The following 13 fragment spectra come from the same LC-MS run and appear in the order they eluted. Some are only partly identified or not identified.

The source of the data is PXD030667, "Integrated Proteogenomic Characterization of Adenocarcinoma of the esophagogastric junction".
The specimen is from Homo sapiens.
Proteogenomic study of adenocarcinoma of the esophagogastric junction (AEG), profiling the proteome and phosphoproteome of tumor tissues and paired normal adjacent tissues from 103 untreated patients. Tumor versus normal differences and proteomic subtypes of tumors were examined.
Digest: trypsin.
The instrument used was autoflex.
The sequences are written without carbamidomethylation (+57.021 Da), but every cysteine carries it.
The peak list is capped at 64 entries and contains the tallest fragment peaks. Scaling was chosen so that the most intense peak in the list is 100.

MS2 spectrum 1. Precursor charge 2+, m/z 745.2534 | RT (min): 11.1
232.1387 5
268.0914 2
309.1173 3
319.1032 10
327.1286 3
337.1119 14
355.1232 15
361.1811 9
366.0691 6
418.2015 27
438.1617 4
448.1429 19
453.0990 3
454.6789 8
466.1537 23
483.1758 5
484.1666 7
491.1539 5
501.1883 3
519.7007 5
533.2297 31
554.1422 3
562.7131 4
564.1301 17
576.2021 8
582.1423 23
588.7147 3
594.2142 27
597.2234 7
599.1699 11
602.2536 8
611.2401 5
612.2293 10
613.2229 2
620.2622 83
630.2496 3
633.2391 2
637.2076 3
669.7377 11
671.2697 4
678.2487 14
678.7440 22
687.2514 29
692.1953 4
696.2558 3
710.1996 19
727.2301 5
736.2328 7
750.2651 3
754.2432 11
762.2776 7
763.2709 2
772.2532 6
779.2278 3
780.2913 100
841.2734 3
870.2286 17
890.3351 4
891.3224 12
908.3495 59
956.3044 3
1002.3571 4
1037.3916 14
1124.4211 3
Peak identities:
* 232.1387 = y2
* 268.0914 = b3-H3PO4
* 355.1232 = b4-H3PO4
* 361.1811 = y3
* 366.0691 = b3
* 418.2015 = y4
* 453.0990 = b4
* 454.6789 = y8^2
* 484.1666 = b5-H3PO4
* 491.1539 = internal QCSD
* 533.2297 = y5
* 562.7131 = y10^2
* 564.1301 = b5-H2O
* 582.1423 = b5
* 597.2234 = y11-H3PO4^2
* 602.2536 = y6-H2O
* 612.2293 = b6-H3PO4
* 620.2622 = y6
* 637.2076 = y11-H2O^2
* 692.1953 = b6-H2O
* 696.2558 = prec-H3PO4^2
* 710.1996 = b6
* 736.2328 = prec-H2O^2
* 762.2776 = y7-H2O
* 763.2709 = y7-NH3
* 772.2532 = b7-H3PO4
* 780.2913 = y7
* 870.2286 = b7
* 890.3351 = y8-H2O
* 891.3224 = y8-NH3
* 908.3495 = y8
* 1037.3916 = y9
* 1124.4211 = y10
First choice: (-17.03)-QSS(+79.97)SEQCSDGEGR (0.60); alternatively (-17.03)-QS(+79.97)SSEQCSDGEGR (0.40)
Neutral mass: 1488.492 Da

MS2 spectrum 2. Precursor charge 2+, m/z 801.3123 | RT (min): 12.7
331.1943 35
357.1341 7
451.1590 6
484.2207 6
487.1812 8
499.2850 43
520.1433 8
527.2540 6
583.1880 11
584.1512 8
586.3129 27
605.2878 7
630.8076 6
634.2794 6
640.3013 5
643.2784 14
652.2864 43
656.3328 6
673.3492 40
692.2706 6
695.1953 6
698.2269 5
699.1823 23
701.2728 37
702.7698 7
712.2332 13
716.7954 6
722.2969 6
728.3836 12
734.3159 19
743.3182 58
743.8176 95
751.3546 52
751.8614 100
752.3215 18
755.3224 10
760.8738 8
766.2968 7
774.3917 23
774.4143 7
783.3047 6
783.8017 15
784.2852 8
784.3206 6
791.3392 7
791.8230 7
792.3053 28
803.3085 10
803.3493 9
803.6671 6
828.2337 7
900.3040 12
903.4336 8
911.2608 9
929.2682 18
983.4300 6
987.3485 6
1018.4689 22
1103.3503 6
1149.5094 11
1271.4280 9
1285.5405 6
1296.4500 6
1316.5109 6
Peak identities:
* 331.1943 = y3
* 357.1341 = b4-H3PO4
* 499.2850 = y5
* 584.1512 = b5
* 586.3129 = y6
* 652.2864 = y13-H3PO4^2
* 656.3328 = y7-NH3
* 673.3492 = y7
* 692.2706 = y13-H2O^2
* 699.1823 = b6
* 701.2728 = y13^2
* 716.7954 = y14-H3PO4^2
* 752.3215 = prec-H3PO4^2
* 774.3917 = y8
* 792.3053 = prec-H2O^2
* 828.2337 = b7
* 903.4336 = y9
* 911.2608 = b8-H2O
* 929.2682 = b8
* 1018.4689 = y10
* 1103.3503 = b10
* 1271.4280 = b12
First choice: AESS(+79.97)EDETSSPAPSK (0.80); alternatively AES(+79.97)SEDETSSPAPSK (0.15)
Neutral mass: 1600.610 Da

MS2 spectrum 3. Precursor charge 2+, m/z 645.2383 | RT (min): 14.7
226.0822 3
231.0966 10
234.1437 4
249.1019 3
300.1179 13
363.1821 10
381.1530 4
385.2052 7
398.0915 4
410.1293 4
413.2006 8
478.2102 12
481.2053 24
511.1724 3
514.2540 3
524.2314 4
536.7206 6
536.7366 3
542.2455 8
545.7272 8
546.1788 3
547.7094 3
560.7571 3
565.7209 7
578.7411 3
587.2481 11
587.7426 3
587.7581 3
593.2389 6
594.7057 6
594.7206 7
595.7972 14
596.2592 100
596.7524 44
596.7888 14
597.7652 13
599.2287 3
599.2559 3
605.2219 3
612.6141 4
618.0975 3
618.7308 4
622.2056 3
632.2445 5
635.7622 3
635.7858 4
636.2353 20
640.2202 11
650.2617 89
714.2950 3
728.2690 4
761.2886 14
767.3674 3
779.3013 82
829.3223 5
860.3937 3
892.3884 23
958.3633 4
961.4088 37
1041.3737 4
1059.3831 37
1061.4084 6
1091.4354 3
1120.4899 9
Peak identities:
* 231.0966 = b2
* 234.1437 = y2
* 300.1179 = b3-H3PO4
* 363.1821 = y3
* 381.1530 = y7-H2O^2
* 398.0915 = b3
* 410.1293 = internal ES(+79.97)L
* 413.2006 = b4-H3PO4
* 478.2102 = y4
* 481.2053 = y9-H3PO4^2
* 511.1724 = b4
* 542.2455 = b5-H3PO4
* 545.7272 = y10-H3PO4^2
* 593.2389 = y5
* 594.7206 = y10^2
* 596.2592 = prec-H3PO4^2
* 599.2559 = b6-H3PO4
* 622.2056 = b5-H2O
* 632.2445 = y6-H2O
* 636.2353 = prec-H2O^2
* 640.2202 = b5
* 650.2617 = y6
* 714.2950 = b7-H3PO4
* 761.2886 = y7-H2O
* 779.3013 = y7
* 829.3223 = b8-H3PO4
* 892.3884 = y8
* 958.3633 = b9-H3PO4
* 961.4088 = y9-H3PO4
* 1041.3737 = y9-H2O
* 1059.3831 = y9
First choice: TES(+79.97)LEGDDESK (0.99)
Mods: phosphorylation on S3 | Chemical formula: C47H77N12O28P | Explained intensity: 73% | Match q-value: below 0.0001 | Neutral mass: 1288.462 Da

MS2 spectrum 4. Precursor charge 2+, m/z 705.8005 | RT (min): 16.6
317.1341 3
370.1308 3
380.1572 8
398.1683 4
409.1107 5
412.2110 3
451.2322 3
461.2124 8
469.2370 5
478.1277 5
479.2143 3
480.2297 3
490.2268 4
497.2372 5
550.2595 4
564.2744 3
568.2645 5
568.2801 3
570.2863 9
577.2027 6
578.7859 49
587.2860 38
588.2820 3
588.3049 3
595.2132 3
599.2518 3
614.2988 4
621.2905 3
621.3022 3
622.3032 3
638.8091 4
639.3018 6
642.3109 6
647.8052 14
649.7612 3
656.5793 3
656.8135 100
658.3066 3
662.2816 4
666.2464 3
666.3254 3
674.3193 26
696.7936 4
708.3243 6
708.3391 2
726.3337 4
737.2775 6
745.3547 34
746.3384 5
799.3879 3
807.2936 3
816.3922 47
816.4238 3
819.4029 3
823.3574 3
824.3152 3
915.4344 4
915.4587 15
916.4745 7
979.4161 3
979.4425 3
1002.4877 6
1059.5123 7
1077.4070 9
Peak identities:
* 398.1683 = b5-H3PO4
* 409.1107 = b4
* 478.1277 = b5-H2O
* 497.2372 = b6-H3PO4
* 568.2645 = b7-H3PO4
* 577.2027 = b6-H2O
* 578.7859 = y14^2
* 587.2860 = y7
* 595.2132 = b6
* 639.3018 = b8-H3PO4
* 656.8135 = prec-H3PO4^2
* 662.2816 = y15^2
* 666.2464 = b7
* 674.3193 = y8
* 696.7936 = prec-H2O^2
* 726.3337 = b9-H3PO4
* 737.2775 = b8
* 745.3547 = y9
* 816.3922 = y10
* 824.3152 = b9
* 915.4587 = y11
* 1002.4877 = y12
* 1059.5123 = y13
First choice: SS(+79.97)PGSVAASPSGGGGR (0.75); alternatively S(+79.97)SPGSVAASPSGGGGR (0.25)
Neutral mass: 1409.586 Da

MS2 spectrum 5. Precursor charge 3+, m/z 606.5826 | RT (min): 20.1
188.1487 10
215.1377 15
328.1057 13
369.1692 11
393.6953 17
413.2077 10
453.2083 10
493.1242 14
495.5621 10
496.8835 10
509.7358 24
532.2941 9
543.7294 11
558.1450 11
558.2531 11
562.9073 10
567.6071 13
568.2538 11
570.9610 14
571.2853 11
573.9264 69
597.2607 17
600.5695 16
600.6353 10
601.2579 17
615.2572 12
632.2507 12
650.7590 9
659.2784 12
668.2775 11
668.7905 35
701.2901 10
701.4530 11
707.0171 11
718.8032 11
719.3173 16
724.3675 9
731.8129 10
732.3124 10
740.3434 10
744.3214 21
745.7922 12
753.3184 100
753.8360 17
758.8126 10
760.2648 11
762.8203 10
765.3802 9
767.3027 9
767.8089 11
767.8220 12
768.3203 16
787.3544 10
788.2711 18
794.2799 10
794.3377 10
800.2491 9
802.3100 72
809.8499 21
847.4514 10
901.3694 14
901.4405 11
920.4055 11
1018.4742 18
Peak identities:
* 215.1377 = b2
* 509.7358 = y8^2
* 558.2531 = y9-H2O^2
* 573.9264 = prec-H3PO4^3
* 600.5695 = prec-H2O^3
* 601.2579 = b11-H3PO4^2
* 659.2784 = y11-H2O^2
* 668.2775 = y11^2
* 718.8032 = y12^2
* 753.3184 = y13-H3PO4^2
* 800.2491 = b7
* 802.3100 = y13^2
* 809.8499 = y14-H3PO4^2
* 1018.4742 = y8
First choice: TLS(+79.97)TSDDVEDRENEK (0.55); alternatively TLSTS(+79.97)DDVEDRENEK (0.30); alternatively TLST(+79.97)SDDVEDRENEK (0.05)
Neutral mass: 1816.726 Da

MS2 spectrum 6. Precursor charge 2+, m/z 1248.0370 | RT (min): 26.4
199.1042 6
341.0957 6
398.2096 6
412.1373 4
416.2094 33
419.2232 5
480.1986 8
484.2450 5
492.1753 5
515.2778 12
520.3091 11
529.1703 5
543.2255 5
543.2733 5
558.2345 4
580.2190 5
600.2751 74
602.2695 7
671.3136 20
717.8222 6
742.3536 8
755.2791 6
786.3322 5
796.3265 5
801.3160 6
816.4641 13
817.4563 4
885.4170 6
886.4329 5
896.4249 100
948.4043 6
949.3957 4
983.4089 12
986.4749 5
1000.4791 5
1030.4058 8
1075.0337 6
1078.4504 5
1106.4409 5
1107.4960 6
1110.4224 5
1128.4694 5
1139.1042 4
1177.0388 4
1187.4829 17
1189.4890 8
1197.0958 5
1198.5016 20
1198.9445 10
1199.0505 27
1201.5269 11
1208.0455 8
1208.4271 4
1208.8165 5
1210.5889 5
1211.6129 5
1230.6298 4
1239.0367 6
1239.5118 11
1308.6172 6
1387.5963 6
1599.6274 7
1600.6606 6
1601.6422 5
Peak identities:
* 480.1986 = b3
* 600.2751 = y4
* 671.3136 = y5
* 742.3536 = y6
* 896.4249 = y8
* 948.4043 = b17^2
* 1187.4829 = b9
* 1199.0505 = prec-H3PO4^2
* 1239.0367 = prec-H2O^2
* 1239.5118 = prec-NH3^2
* 1599.6274 = b13
First choice: YCRPESQEHPEADPGAAPY(+79.97)LK (0.90)
Mods: phosphorylation on Y19 | Chemical formula: C105H156N29O38PS | Explained intensity: 44% | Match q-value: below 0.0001 | Neutral mass: 2494.059 Da

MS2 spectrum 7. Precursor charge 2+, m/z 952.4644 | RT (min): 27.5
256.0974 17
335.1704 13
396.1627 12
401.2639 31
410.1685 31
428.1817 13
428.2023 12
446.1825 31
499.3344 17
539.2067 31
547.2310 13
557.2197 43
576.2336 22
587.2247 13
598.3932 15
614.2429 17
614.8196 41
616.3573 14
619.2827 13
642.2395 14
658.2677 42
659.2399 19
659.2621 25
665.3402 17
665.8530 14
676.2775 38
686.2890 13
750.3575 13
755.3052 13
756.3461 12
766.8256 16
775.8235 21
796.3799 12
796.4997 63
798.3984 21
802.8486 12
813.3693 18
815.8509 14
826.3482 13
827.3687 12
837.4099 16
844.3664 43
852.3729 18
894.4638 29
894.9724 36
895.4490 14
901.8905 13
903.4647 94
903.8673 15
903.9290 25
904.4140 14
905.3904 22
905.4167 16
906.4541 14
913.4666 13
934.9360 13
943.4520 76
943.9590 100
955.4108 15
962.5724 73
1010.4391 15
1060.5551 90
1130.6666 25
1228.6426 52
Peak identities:
* 428.1817 = b4-H2O
* 446.1825 = b4
* 499.3344 = y4
* 557.2197 = b5-H2O
* 598.3932 = y5
* 614.8196 = y11^2
* 616.3573 = y12-H3PO4^2
* 658.2677 = b6-H2O
* 659.2621 = b6-NH3
* 665.3402 = y12^2
* 676.2775 = b6
* 755.3052 = b7-H2O
* 796.4997 = y7
* 826.3482 = b8-H2O
* 837.4099 = y15^2
* 844.3664 = b8
* 903.4647 = prec-H3PO4^2
* 943.4520 = prec-H2O^2
* 943.9590 = prec-NH3^2
* 962.5724 = y9-H3PO4
* 1010.4391 = b10-H3PO4
* 1060.5551 = y9
* 1130.6666 = y11-H3PO4
* 1228.6426 = y11
First choice: ETNTETPAPS(+79.97)PTVVRPK (0.99)
Mods: phosphorylation on S10 | Chemical formula: C78H131N22O31P | Explained intensity: 58% | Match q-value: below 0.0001 | Neutral mass: 1902.914 Da

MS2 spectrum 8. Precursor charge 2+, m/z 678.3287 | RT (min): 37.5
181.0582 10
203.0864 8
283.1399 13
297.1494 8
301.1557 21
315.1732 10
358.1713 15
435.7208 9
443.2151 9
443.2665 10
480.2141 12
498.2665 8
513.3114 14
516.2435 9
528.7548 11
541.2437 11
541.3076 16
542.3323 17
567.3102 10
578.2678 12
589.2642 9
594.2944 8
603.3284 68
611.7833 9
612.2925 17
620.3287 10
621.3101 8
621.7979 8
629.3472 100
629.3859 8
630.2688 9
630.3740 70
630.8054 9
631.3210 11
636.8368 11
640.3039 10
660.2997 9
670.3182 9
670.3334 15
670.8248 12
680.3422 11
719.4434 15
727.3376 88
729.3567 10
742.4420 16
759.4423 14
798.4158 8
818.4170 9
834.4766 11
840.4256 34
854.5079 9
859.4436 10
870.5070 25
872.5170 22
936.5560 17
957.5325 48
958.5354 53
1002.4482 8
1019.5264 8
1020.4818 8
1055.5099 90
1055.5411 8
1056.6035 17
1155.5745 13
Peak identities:
* 283.1399 = b3-H2O
* 301.1557 = b3
* 443.2665 = y5-H3PO4
* 516.2435 = b5
* 541.2437 = y5
* 542.3323 = y6-H3PO4
* 612.2925 = b6-NH3
* 621.3101 = y12^2
* 629.3472 = prec-H3PO4^2
* 640.3039 = y6
* 727.3376 = y7
* 742.4420 = y8-H3PO4
* 840.4256 = y8
* 870.5070 = y9-H3PO4
* 957.5325 = y10-H3PO4
* 958.5354 = y10-H3PO4 isotope
* 1055.5099 = y10
* 1056.6035 = y11-H3PO4
First choice: NSVSQISVLS(+79.97)GGK (0.99)
Mods: phosphorylation on S10 | Chemical formula: C53H95N16O23P | Explained intensity: 49% | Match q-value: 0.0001 | Neutral mass: 1354.643 Da

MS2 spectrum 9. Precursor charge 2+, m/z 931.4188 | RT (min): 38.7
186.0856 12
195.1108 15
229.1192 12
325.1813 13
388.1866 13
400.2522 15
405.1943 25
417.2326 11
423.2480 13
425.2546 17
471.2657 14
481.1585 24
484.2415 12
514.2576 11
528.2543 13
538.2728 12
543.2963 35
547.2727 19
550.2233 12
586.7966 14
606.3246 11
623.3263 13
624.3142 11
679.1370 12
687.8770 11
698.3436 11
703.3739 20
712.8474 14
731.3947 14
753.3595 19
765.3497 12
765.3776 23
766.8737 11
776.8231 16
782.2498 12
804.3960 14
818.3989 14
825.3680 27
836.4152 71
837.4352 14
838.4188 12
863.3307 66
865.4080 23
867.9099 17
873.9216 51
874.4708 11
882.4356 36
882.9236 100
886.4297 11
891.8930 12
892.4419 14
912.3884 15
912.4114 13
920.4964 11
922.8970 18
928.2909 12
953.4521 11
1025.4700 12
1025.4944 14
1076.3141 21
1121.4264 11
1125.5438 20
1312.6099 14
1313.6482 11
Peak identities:
* 550.2233 = b5
* 825.3680 = y9
* 882.4356 = prec-H3PO4^2
* 912.4114 = y10
* 1025.4944 = y11
* 1312.6099 = y14
First choice: S(+79.97)SPVVSTVLSGSSGSSSTR (0.50); alternatively SS(+79.97)PVVSTVLSGSSGSSSTR (0.10); alternatively other (0.40)
Neutral mass: 1860.823 Da

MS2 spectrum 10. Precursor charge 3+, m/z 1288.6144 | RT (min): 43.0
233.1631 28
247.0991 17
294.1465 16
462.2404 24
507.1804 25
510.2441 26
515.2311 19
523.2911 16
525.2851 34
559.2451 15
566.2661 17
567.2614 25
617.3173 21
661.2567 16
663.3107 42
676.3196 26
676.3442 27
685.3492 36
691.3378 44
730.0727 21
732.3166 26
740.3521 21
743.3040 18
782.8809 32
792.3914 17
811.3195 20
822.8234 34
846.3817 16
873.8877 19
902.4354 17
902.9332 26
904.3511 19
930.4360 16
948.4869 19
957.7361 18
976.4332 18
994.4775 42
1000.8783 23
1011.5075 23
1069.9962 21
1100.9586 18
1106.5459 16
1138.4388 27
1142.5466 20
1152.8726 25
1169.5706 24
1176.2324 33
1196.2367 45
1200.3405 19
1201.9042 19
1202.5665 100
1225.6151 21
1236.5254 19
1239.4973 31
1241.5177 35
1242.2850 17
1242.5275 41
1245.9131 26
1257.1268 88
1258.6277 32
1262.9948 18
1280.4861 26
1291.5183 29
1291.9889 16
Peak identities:
* 233.1631 = a2
* 294.1465 = y2
* 676.3196 = y13^2
* 685.3492 = b6
* 782.8809 = y15^2
* 902.4354 = y18^2
* 902.9332 = y18^2 isotope
* 930.4360 = b9
* 948.4869 = y8
* 1011.5075 = b10-H2O
* 1106.5459 = y10
First choice: IFPPETSASVAAT(+79.97)PPPSTASAPAAVNSSASADKPLSNM(+15.99)K (0.40); alternatively IFPPETSAS(+79.97)VAATPPPSTASAPAAVNSSASADKPLSNM(+15.99)K (0.05); alternatively IFPPETSASVAATPPPSTAS(+79.97)APAAVNSSASADKPLSNM(+15.99)K (0.05); alternatively other (0.50)
Neutral mass: 3862.821 Da

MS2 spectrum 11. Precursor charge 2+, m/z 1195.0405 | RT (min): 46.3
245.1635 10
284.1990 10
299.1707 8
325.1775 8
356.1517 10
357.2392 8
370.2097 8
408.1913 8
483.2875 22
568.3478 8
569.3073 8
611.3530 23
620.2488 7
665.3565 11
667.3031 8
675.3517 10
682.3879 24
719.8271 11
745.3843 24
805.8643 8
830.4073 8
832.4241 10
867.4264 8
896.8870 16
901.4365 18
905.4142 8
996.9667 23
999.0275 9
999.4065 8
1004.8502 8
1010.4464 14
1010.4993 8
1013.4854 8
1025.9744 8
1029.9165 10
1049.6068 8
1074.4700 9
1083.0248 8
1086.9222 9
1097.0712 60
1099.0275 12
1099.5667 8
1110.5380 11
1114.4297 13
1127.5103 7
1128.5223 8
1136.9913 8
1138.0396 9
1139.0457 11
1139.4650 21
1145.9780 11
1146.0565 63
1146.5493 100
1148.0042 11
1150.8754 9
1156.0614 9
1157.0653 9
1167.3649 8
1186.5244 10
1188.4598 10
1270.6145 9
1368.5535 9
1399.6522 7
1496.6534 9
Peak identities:
* 284.1990 = internal VAL
* 299.1707 = b4
* 370.2097 = b5
* 483.2875 = b6
* 611.3530 = b7
* 665.3565 = b8-NH3
* 682.3879 = b8
* 745.3843 = y6
* 832.4241 = y7
* 901.4365 = y8-H3PO4
* 996.9667 = y18-H3PO4^2
* 999.4065 = y8
* 1010.4464 = y17^2
* 1049.6068 = b12-H3PO4
* 1110.5380 = y21-H3PO4^2
* 1114.4297 = y9
* 1146.0565 = prec-H3PO4^2
* 1146.5493 = prec-H3PO4^2 isotope
* 1186.5244 = prec-NH3^2
* 1368.5535 = y12-H3PO4
* 1496.6534 = y13-H3PO4
First choice: AGAVALQALKGS(+79.97)QDS(+79.97)SENDLVR (0.70); alternatively AGAVALQALKGS(+79.97)QDSS(+79.97)ENDLVR (0.30)
Neutral mass: 2388.066 Da

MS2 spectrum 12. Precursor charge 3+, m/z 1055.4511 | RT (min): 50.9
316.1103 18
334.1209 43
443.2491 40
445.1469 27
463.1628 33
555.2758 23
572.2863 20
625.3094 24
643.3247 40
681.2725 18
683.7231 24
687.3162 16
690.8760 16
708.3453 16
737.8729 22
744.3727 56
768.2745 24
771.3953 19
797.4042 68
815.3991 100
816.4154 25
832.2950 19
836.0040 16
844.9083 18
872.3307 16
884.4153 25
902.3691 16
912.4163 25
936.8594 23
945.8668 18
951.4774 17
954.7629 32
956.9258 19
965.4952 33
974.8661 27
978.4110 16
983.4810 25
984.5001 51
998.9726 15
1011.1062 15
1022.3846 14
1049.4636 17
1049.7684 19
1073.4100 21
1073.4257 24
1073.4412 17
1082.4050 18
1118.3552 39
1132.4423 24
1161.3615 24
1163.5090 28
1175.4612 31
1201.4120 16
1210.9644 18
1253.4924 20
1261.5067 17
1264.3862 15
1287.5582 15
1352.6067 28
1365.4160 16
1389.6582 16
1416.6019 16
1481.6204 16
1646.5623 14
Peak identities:
* 316.1103 = y3-H2O
* 334.1209 = y3
* 443.2491 = b4
* 445.1469 = y4-H2O
* 463.1628 = y4
* 572.2863 = b5
* 625.3094 = b6-H2O
* 643.3247 = b6
* 744.3727 = b7
* 768.2745 = y13^2
* 797.4042 = b8-H2O
* 815.3991 = b8
* 832.2950 = y14^2
* 884.4153 = b9-H2O
* 936.8594 = y17-H2O^2
* 945.8668 = y17^2
* 983.4810 = b10-H2O
* 1049.4636 = prec-H2O^3
* 1049.7684 = prec-NH3^3
* 1073.4100 = y20-H2O^2
* 1082.4050 = y20^2
* 1175.4612 = y22^2
* 1210.9644 = y23^2
* 1261.5067 = y24^2
* 1264.3862 = y10
* 1365.4160 = y11
* 1646.5623 = y14-NH3
First choice: LTVEEATASVSEGGGLQGITM(+15.99)KDS(+79.97)DEEEEG (0.80); alternatively LTVEEATASVSEGGGLQGIT(+79.97)M(+15.99)KDSDEEEEG (0.10)
Neutral mass: 3163.331 Da

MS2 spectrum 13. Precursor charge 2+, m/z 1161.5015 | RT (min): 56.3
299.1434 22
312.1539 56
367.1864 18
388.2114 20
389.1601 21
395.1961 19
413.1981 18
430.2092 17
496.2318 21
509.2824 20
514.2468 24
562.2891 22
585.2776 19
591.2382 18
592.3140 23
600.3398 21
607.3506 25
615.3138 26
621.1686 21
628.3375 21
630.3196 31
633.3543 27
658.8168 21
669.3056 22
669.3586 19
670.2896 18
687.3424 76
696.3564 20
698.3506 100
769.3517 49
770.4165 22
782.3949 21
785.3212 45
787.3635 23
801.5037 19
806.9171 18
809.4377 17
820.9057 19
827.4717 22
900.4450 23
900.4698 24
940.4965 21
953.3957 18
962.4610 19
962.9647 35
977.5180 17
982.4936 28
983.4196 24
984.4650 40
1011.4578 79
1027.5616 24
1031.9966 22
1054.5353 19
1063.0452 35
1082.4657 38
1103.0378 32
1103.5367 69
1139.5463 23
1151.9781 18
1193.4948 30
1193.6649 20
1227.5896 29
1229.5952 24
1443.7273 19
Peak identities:
* 312.1539 = internal PVD
* 430.2092 = y4-H3PO4
* 496.2318 = b5-H2O
* 514.2468 = b5
* 630.3196 = y6-H3PO4
* 687.3424 = y7-H3PO4
* 698.3506 = internal PVDLCL
* 769.3517 = b7-H2O
* 785.3212 = y7
* 787.3635 = b7
* 900.4450 = b8
* 953.3957 = y9-H3PO4
* 1011.4578 = y18-H3PO4^2
* 1082.4657 = y10-H3PO4
First choice: TTPVDLCLLEES(+79.97)VGSLEGS(+79.97)R (0.85); alternatively other (0.15)
Mods: phosphorylation on S12 and phosphorylation on S19 | Chemical formula: C90H154N24O41P2S | Explained intensity: 34% | Neutral mass: 2320.988 Da